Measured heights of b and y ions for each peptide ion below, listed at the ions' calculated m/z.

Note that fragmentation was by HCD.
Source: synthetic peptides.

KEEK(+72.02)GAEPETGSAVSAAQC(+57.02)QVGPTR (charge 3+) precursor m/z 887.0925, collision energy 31
175.119   26 y1; 276.167   2 y2; 329.188   8 y6++; 373.219   34 y3;
387.187   2 b3; 430.241   35 y4; 529.309   26 y5; 535.754   8 b9++;
587.304   3 b4; 657.368   11 y6; 658.304   100 b12++; 715.362   10 b6;
743.357   6 b14++; 786.873   6 b15++; 795.389   1 y16++; 859.910   2 y17++;
921.939   17 b18++; 972.958   2 y19++; 1070.500   7 b9; 1087.531   13 y10;
1137.045   11 y22++; 1144.029   8 b22++; 1171.548   7 b10; 1228.569   2 b11;
1386.638   2 b13; 1485.707   5 b14

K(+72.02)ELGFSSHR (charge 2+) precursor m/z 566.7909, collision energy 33
175.119   31 y1; 312.178   4 y2; 330.166   42 b2; 345.670   1 y6++;
399.210   7 y3; 402.212   4 y7++; 443.250   17 b3; 466.733   2 y8++;
486.242   22 y4; 500.271   2 b4; 633.310   16 y5; 690.332   77 y6;
734.372   8 b6; 803.416   100 y7; 821.404   5 b7; 932.458   38 y8

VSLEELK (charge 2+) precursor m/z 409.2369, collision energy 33
147.113   55 y1; 187.108   41 b2; 260.197   52 y2; 389.239   8 y3;
518.282   17 y4; 631.366   16 y5; 718.398   100 y6

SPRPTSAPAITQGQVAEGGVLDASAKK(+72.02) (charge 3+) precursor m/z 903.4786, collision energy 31
110.071   2 y1++; 185.092   1 b2; 219.134   11 y1; 270.150   1 b5++;
313.666   1 b6++; 341.193   2 b3; 347.229   3 y2; 397.711   1 b8++;
418.266   3 y3; 433.230   3 b9++; 452.261   1 y8++; 489.772   1 b10++;
505.298   5 y4; 539.294   1 b5; 540.296   3 b11++; 573.804   1 y11++;
576.335   4 y5; 604.325   2 b12++; 632.836   3 b13++; 658.856   1 y13++;
691.362   3 y6; 696.865   2 b14++; 697.363   6 b7; 722.886   1 y14++;
746.399   4 b15++; 781.918   1 b16++; 804.446   4 y7; 846.439   1 b17++;
865.453   6 b9; 865.950   1 y17++; 903.461   100 b19++; 960.536   4 y9;
978.537   6 b10; 1006.537   1 y20++; 1017.557   8 y10; 1079.584   3 b11;
1146.600   7 y11; 1181.604   1 b25++; 1207.643   1 b12; 1217.637   11 y12;
1264.664   1 b13; 1316.706   3 y13; 1392.723   1 b14; 1491.791   1 b15;
1501.786   2 y15; 1629.844   1 y16; 1730.892   1 y17

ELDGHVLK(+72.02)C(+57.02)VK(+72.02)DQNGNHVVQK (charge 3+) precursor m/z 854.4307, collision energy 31
138.089   2 y2++; 147.113   100 y1; 275.171   37 y2; 362.709   2 y6++;
374.240   60 y3; 415.182   7 b4; 448.241   21 y8++; 473.308   14 y4;
512.270   3 y9++; 552.241   14 b5; 569.784   8 y10++; 651.310   30 b6;
724.410   3 y6; 764.394   32 b7; 769.880   8 b12++; 890.930   23 b14++;
895.474   14 y8; 919.441   10 b15++; 964.510   12 b8; 1023.533   3 y9;
1138.560   16 y10; 1338.676   21 y11; 1423.725   2 b11; 1437.745   3 y12;
1597.775   2 y13; 1780.853   3 b14

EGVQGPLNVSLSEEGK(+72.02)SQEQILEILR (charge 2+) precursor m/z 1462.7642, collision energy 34
175.119   94 y1; 187.071   25 b2; 286.140   18 b3; 288.203   49 y2;
401.287   41 y3; 471.220   15 b5; 530.330   37 y4; 643.414   83 y5;
681.357   17 b7; 756.498   28 y6; 884.556   36 y7; 894.468   31 b9;
1013.599   45 y8; 1141.658   20 y9; 1228.690   100 y10; 1428.806   31 y11;
1485.827   77 y12; 1614.870   29 y13; 1830.944   60 y15; 1944.028   31 y16

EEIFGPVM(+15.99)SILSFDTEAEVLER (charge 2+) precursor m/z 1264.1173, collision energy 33
175.119   20 y1; 259.092   44 b2; 304.162   8 y2; 372.177   15 b3;
417.246   17 y3; 516.314   17 y4; 576.266   3 b5; 645.357   7 y5;
673.319   2 b6; 716.394   24 y6; 772.388   2 b7; 845.436   7 y7;
919.423   2 b8; 946.484   43 y8; 1006.455   3 b9; 1061.511   30 y9;
1078.533   1 y19++; 1208.579   35 y10; 1295.611   100 y11; 1408.695   90 y12;
1521.780   24 y13; 1608.812   38 y14; 1755.847   9 y15; 1951.968   3 y17

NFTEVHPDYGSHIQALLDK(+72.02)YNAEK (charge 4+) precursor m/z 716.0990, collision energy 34
147.113   57 y1; 262.119   31 b2; 276.155   22 y2; 347.193   27 y3;
413.198   11 b7++; 461.235   47 y4; 624.299   64 y5; 682.856   23 y11++;
824.415   60 y6; 867.426   12 y22+++; 905.431   11 b16++; 939.442   100 y7;
961.973   19 b17++; 1019.487   16 b18++; 1052.526   78 y8; 1067.526   64 y18++;
1165.610   39 y9; 1185.590   12 y20++; 1236.647   56 y10; 1364.706   27 y11;
1477.790   16 y12

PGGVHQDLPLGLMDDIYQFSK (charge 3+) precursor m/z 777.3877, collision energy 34
147.113   30 y1; 155.081   12 b2; 212.103   12 b3; 234.145   15 y2;
311.171   9 b4; 346.162   45 b7++; 381.213   40 y3; 402.704   24 b8++;
448.230   14 b5; 451.230   38 b9++; 509.272   21 y4; 536.283   26 b11++;
576.289   15 b6; 672.335   49 y5; 691.316   43 b7; 785.419   17 y6;
804.400   100 b8; 900.446   37 y7; 901.453   20 b9; 1014.537   20 b10;
1015.473   69 y8; 1071.558   71 b11; 1146.514   50 y9; 1184.642   28 b12;
1259.598   9 y10; 1316.619   33 y11